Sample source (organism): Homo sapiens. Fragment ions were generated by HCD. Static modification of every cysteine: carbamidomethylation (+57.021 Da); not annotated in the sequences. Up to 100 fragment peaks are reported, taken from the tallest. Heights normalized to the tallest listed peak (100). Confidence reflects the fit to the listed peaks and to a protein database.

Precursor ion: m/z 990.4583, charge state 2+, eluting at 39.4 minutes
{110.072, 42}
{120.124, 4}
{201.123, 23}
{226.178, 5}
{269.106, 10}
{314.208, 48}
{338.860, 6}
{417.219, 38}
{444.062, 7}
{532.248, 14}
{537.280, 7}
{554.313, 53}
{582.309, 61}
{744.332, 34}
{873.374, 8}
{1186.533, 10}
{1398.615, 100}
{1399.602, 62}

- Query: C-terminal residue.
  Arginine, written R.

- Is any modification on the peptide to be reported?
  Modifications to report: none.

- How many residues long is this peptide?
  Its length is 17 residues.

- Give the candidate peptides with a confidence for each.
  SLLMHPDALEEPDDQNR (99%)

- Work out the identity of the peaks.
  imm(H) 110.07; b2 201.12; int MH 269.11; b3 314.21; y3 417.22; y4 532.25; a5 554.31; b5 582.31; y6 744.33; y7 873.37; y10 1186.53; y12 1398.62

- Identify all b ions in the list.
  b2, b3 and b5.